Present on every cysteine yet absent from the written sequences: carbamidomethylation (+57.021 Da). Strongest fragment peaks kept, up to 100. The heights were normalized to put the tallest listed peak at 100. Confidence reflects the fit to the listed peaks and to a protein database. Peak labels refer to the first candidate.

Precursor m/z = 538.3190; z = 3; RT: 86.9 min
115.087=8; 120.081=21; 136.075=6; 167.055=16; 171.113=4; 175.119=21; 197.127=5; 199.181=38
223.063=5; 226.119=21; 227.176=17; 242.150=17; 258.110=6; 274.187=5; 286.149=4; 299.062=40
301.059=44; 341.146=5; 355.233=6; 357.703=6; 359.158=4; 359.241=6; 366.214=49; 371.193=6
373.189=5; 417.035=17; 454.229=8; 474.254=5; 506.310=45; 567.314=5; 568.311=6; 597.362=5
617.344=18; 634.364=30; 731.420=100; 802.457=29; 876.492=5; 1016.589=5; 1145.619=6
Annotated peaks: imm F (120.08), y1 (175.12), a2 (199.18), int(PQ) (226.12), b2 (227.18), int(IQ) (242.15), int(QE) (258.11), int(QET-H2O) (341.15), int(IIQ) (355.23), y6-NH3^2 (357.70), int(QET) (359.16), y3 (359.24), y6^2 (366.21), int(IQE) (371.19), int(PQF) (373.19), y4 (506.31), b5 (597.36), y5-NH3 (617.34), y5 (634.36), y6 (731.42), y7 (802.46), y9 (1016.59)
Match: LIIQETIAPQFLAR [99%]
Modified residues: none
Theoretical neutral mass: 1611.9348 Da
Bonds covered: 8 of 13
Protein match: Aminoaldehyde dehydrogenase 2 (AMADH2, B6ECN9)
Position in protein: 301-314
Neutral mass: 1611.935 Da

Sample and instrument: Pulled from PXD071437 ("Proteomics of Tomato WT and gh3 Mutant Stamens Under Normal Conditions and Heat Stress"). The sample originates from Solanum lycopersicum. Recorded for this sample: strain: Micro-Tom; material: stamens from 10 mm floral buds. Enzyme used for proteolysis: trypsin. Source instrument: Q Exactive.